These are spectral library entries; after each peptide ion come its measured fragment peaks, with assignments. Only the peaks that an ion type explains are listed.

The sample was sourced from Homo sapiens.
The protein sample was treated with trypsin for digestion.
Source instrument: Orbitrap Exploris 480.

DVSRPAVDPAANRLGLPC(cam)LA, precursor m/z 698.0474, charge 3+
171.113 (3) [int(AV)];
187.108 (5) [a2];
203.140 (9) [y2];
230.097 (9) [int(PC(cam)-CO)];
258.092 (17) [int(PC(cam))];
363.169 (3) [y3];
371.177 (8) [int(LPC(cam))];
458.238 (3) [b4];
460.224 (31) [y4];
469.244 (5) [b9^2+];
504.762 (3) [b10^2+];
626.328 (4) [b6];
675.355 (7) [b13^2+];
725.393 (4) [b7];
731.895 (6) [b14^2+];
760.407 (16) [b15^2+];
808.434 (4) [b16-NH3^2+];
816.948 (100) [b16^2+];
840.425 (31) [b8];
945.491 (45) [b18^2+];
1013.564 (3) [y9]
Estimated probability: 99%

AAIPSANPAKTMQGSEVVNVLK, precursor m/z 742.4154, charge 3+
101.071 (4) [imm Q];
102.055 (2) [imm E];
104.053 (5) [imm M];
115.087 (4) [a2];
129.103 (10) [y1-H2O];
130.086 (2) [y1-NH3];
143.082 (6) [b2];
147.113 (7) [y1];
157.098 (4) [int(PS-CO)];
185.093 (6) [int(PS)];
211.145 (8) [int(IP)];
238.119 (3) [int(PSA-H2O)];
256.131 (3) [int(PSA)];
256.167 (11) [b3];
260.197 (5) [y2];
297.193 (2) [int(PAK)];
370.174 (10) [int(PSAN)];
473.310 (4) [y4];
538.263 (4) [int(PSANPA)];
572.383 (4) [y5];
657.354 (89) [y19^3+];
695.050 (10) [y20^3+];
792.430 (3) [y15-NH3^2+];
800.943 (22) [y15^2+];
857.965 (9) [y16^2+];
893.486 (10) [y17^2+];
937.000 (15) [y18^2+];
944.546 (13) [y9];
977.018 (7) [y19-NH3^2+];
985.527 (100) [y19^2+];
1055.582 (3) [y10-NH3];
1203.644 (4) [y11];
1304.690 (6) [y12]
Estimated probability: 99%